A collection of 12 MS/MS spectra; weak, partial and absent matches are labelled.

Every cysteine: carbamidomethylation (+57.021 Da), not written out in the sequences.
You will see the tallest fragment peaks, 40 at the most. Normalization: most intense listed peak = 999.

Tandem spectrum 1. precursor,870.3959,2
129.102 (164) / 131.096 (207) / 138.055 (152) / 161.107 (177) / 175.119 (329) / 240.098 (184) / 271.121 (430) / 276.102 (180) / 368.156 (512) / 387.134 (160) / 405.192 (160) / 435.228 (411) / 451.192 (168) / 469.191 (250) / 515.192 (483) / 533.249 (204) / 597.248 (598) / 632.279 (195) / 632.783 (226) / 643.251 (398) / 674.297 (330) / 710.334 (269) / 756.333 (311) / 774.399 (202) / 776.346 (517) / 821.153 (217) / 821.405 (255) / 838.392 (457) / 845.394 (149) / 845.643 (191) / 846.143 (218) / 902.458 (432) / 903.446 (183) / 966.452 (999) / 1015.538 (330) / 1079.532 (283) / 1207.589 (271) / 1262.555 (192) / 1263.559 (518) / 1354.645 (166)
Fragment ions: 175.119 is y1, 240.098 is b2-H2O, 276.102 is QM[Oxidation] internal, 368.156 is b3-H2O, 405.192 is y3-CH4SO, 469.191 is y3, 515.192 is b4-H2O, 533.249 is y4-CH4SO, 597.248 is y4, 643.251 is b5-H2O, 710.334 is y5, 756.333 is b6-H2O, 774.399 is y6-CH4SO, 838.392 is y6, 902.458 is y7-CH4SO, 903.446 is y7-CH4SO isotope, 966.452 is y7, 1015.538 is y8-CH4SO, 1079.532 is y8, 1207.589 is y9, 1354.645 is b11-CH4SO
Top hit: EQQM[Oxidation]QIQQLQM[Oxidation]M[Oxidation]R
P(correct): 99%
Lower-ranked matches: -
Mods: oxidation on M4, oxidation on M11 and oxidation on M12
Monoisotopic mass: 1738.7801 Da
Precursor error: -1.6 ppm
Bonds covered: 8 of 12
Protein match: Transcriptional corepressor LEUNIG_HOMOLOG (LUH, O48847)

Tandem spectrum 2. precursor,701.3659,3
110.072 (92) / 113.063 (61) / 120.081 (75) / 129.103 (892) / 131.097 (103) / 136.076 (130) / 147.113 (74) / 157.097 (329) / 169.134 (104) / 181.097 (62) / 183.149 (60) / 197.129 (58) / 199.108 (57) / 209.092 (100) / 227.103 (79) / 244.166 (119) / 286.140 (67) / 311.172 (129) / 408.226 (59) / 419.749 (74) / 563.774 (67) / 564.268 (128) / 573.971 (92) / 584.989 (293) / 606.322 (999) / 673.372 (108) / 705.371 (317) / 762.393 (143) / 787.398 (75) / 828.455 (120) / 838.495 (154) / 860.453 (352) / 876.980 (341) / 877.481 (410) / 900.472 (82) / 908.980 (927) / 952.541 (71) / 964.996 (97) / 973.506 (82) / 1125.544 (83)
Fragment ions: 129.103 is a2, 147.113 is y1, 157.097 is b2, 169.134 is PV-CO internal, 197.129 is PV internal, 199.108 is EP-CO internal, 209.092 is EP-H2O internal, 227.103 is EP internal, 244.166 is y2, 286.140 is b3, 311.172 is PVN internal, 408.226 is PPVN internal, 419.749 is y7^2+, 606.322 is y16^3+, 673.372 is y12-CH4SO^2+, 705.371 is y12^2+, 762.393 is y13^2+, 828.455 is y15-CH4SO^2+, 838.495 is y7, 860.453 is y15^2+, 876.980 is y16-CH4SO^2+, 877.481 is y16-CH4SO^2+ isotope, 900.472 is y16-NH3^2+, 908.980 is y16^2+, 952.541 is y8, 964.996 is y17-NH3^2+, 973.506 is y17^2+
Top hit: GVEPPVNPM[Oxidation]NVNPINRNPK
P(correct): 99%
Lower-ranked matches: -
Mods: oxidation on M9
Monoisotopic mass: 2101.0739 Da
Precursor error: +1.0 ppm
Bonds covered: 9 of 18
Protein match: Transcription initiation factor TFIID subunit 4b (TAF4B, F4K4L7)

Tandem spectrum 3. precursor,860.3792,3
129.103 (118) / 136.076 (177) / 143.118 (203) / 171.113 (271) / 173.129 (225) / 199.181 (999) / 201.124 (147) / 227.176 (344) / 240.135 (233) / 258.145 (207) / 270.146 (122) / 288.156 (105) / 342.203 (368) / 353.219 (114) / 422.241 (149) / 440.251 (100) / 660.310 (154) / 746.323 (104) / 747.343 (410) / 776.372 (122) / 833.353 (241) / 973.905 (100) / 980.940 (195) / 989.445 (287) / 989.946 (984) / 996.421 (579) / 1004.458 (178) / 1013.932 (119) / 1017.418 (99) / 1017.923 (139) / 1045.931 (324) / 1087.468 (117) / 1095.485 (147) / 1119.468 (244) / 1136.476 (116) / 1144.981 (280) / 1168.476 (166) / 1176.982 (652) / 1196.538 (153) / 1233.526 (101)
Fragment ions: 136.076 is immonium Y, 173.129 is TV-CO internal, 199.181 is a2, 201.124 is TV internal, 227.176 is b2, 342.203 is b3, 746.323 is y5, 833.353 is y6, 973.905 is y15^2+, 996.421 is y7, 1013.932 is y17-CH4SO^2+, 1017.418 is y16^2+, 1017.923 is y16^2+ isotope, 1045.931 is y17^2+, 1087.468 is y18-CH4SO^2+, 1095.485 is y8, 1119.468 is y18^2+, 1144.981 is y19-CH4SO^2+, 1168.476 is y19-NH3^2+, 1176.982 is y19^2+, 1196.538 is y9, 1233.526 is y20^2+
Top hit: IIDFGSACM[Oxidation]EDKTVYSY[Phospho]IQSR
P(correct): 99%
Lower-ranked matches: -
Mods: oxidation on M9 and phosphorylation on Y17
Monoisotopic mass: 2578.1121 Da
Precursor error: +1.4 ppm
Bonds covered: 11 of 20
Protein match: Dual specificity protein kinase YAK1 homolog (YAK1, Q8RWH3)

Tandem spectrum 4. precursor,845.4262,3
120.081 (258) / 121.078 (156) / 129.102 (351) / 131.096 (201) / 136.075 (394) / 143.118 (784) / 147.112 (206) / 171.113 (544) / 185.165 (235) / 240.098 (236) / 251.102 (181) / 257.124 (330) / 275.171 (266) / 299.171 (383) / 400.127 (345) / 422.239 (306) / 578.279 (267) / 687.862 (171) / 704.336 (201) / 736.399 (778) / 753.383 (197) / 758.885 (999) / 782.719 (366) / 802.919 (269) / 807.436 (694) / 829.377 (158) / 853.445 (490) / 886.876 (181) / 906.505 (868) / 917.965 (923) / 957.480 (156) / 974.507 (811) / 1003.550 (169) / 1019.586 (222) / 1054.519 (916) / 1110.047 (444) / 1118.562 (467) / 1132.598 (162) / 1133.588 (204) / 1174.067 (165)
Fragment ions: 129.102 is y1-H2O, 143.118 is a2, 147.112 is y1, 171.113 is b2, 257.124 is QQ internal, 275.171 is y2, 299.171 is b3, 578.279 is y5, 687.862 is y12^2+, 753.383 is y13^2+, 802.919 is y14^2+, 829.377 is b7, 853.445 is y15^2+, 917.965 is y16^2+, 974.507 is y17^2+, 1054.519 is y18^2+, 1110.047 is y19-NH3^2+, 1118.562 is y19^2+, 1174.067 is y20-NH3^2+
Top hit: GLQQCIETVMAEVDRLLSSEQK
P(correct): 99%
Lower-ranked matches: -
Mods: only the fixed ones
Monoisotopic mass: 2533.2516 Da
Precursor error: +2.0 ppm
Bonds covered: 12 of 21

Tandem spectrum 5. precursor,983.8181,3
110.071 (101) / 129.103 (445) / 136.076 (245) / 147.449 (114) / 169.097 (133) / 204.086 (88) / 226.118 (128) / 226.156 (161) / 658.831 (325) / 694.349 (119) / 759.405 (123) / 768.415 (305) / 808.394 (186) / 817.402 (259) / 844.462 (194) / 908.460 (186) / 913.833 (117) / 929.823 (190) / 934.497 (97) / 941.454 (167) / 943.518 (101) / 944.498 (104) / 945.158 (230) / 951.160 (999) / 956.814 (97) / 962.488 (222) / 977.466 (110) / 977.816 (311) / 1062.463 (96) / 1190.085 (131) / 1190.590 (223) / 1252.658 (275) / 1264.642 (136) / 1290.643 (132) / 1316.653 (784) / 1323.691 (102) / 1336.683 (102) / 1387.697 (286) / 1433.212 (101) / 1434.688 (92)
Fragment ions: no ion series assigned
Top hit: not identified

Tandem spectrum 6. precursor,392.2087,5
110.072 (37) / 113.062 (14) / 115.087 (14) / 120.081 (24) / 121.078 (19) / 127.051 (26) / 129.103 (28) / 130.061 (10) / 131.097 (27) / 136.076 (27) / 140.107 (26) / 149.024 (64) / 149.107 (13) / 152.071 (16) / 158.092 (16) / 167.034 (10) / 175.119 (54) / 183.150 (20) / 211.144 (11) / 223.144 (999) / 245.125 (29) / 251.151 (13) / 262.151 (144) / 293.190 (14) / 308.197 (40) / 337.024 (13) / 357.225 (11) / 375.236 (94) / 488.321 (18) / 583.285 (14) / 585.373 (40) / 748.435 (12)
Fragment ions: no ion series assigned
Top hit: none found

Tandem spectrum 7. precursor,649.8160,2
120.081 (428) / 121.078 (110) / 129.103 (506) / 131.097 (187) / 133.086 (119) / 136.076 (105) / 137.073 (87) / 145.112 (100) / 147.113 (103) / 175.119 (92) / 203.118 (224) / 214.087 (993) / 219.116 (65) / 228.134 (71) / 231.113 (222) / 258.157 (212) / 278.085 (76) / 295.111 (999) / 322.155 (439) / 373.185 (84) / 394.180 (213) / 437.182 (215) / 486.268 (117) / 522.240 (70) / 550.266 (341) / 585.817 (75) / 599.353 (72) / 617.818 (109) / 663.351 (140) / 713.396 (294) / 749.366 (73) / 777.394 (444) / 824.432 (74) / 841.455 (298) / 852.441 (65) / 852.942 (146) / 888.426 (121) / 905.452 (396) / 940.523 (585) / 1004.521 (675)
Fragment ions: 120.081 is immonium F, 175.119 is y1, 228.134 is VQ internal, 231.113 is b2-CH4SO, 258.157 is y2-CH4SO, 295.111 is b2, 322.155 is y2, 373.185 is y3-CH4SO, 394.180 is b3, 437.182 is y3, 486.268 is y4-CH4SO, 522.240 is b4, 550.266 is y4, 599.353 is y5-CH4SO, 617.818 is parent-CH4SO^2+, 663.351 is y5, 713.396 is y6-CH4SO, 749.366 is b6, 777.394 is y6, 841.455 is y7-CH4SO, 888.426 is y7-NH3, 905.452 is y7, 940.523 is y8-CH4SO, 1004.521 is y8
Top hit: FM[Oxidation]VQNIIDM[Oxidation]R
P(correct): 99%
Lower-ranked matches: -
Mods: oxidation on M2 and oxidation on M9
Monoisotopic mass: 1297.6159 Da
Precursor error: +1.2 ppm
Bonds covered: 8 of 9
Protein match: Eukaryotic translation initiation factor isoform 4G-1 (EIF(ISO)4G1, Q93ZT6)

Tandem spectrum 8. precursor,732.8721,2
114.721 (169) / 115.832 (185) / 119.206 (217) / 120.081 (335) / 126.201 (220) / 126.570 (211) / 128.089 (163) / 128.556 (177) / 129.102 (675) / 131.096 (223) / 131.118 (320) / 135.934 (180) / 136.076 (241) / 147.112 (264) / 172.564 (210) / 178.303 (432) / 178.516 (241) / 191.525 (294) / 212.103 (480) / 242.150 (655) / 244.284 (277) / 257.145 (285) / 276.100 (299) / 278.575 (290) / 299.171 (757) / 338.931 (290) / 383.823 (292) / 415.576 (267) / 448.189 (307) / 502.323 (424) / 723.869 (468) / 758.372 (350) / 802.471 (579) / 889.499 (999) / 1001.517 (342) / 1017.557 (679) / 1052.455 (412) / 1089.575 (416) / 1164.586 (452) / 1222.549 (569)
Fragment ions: no ion series assigned
Top hit: unidentified

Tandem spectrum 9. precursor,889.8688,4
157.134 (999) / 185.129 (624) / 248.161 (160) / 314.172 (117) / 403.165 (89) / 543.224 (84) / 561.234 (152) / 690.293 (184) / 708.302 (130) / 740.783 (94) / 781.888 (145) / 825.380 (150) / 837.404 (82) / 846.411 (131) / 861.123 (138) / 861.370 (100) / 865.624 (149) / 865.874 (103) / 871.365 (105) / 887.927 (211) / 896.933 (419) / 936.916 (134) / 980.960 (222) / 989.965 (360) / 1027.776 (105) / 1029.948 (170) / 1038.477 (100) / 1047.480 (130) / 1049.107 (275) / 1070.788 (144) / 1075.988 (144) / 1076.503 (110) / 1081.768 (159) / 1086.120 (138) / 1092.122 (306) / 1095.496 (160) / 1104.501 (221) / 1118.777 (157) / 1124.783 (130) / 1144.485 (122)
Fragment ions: no ion series assigned
Top hit: unassigned

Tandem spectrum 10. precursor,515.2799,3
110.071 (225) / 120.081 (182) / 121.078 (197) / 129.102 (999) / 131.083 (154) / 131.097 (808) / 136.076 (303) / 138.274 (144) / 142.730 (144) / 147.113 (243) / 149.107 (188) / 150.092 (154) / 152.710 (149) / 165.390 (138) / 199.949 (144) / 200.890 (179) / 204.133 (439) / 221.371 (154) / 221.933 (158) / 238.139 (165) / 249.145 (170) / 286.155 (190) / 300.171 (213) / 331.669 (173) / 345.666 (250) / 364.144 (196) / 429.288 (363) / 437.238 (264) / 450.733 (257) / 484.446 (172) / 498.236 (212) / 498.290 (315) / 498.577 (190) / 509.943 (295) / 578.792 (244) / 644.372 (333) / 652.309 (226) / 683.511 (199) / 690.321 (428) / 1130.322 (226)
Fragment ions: no ion series assigned
Top hit: none found

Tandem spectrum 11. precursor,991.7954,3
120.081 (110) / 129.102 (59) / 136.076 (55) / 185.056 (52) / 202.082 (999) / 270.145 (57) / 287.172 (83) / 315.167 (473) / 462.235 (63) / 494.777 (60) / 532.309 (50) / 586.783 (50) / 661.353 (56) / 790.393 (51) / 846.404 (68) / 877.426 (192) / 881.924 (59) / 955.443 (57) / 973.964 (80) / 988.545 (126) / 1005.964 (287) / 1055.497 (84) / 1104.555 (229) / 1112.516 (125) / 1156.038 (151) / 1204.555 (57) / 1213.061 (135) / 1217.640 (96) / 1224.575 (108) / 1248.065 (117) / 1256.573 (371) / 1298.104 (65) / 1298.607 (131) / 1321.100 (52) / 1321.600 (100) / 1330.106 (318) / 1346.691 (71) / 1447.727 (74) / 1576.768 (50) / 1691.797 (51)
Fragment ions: 120.081 is immonium F, 129.102 is y1-H2O, 185.056 is b2-NH3, 202.082 is b2, 287.172 is a3, 315.167 is b3, 462.235 is b4, 532.309 is y4, 661.353 is y5, 790.393 is y6, 846.404 is y14^2+, 877.426 is y7, 881.924 is y15^2+, 955.443 is y16^2+, 973.964 is y17-CH4SO^2+, 1005.964 is y17^2+, 1055.497 is y18^2+, 1104.555 is y9, 1112.516 is y19^2+, 1156.038 is y20^2+, 1204.555 is y21-NH3^2+, 1213.061 is y21^2+, 1217.640 is y10, 1224.575 is y22-CH4SO^2+, 1248.065 is y22-NH3^2+, 1256.573 is y22^2+, 1298.104 is y23-CH4SO^2+, 1298.607 is y23-CH4SO^2+ isotope, 1321.100 is y23-H2O^2+, 1321.600 is y23-NH3^2+, 1330.106 is y23^2+, 1346.691 is y11, 1447.727 is y12, 1576.768 is y13, 1691.797 is y14
Top hit: SNIFSNSNVTM[Oxidation]ADETEINLSEEEKQK
P(correct): 99%
Lower-ranked matches: -
Mods: oxidation on M11
Monoisotopic mass: 2972.3557 Da
Precursor error: +2.9 ppm
Bonds covered: 20 of 25
Protein match: Translocase of chloroplast 159, chloroplastic (TOC159, O81283)

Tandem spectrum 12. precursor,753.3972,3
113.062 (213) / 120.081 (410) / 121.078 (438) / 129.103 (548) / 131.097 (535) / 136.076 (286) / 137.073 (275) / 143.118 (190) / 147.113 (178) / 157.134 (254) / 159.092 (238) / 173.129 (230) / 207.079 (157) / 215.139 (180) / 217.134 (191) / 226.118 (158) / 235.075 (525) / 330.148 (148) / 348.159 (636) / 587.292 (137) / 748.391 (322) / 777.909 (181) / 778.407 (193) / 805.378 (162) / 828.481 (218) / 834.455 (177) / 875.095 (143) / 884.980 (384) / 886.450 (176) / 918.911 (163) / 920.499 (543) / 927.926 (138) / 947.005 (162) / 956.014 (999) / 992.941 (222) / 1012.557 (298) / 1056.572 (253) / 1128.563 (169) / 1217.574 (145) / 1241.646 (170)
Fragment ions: no ion series assigned
Top hit: unknown

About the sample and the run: The sample was prepared from Arabidopsis thaliana. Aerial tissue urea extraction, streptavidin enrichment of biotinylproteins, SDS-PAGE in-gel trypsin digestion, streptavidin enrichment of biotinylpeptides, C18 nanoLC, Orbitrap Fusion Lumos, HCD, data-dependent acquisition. Acquired on Orbitrap Fusion Lumos.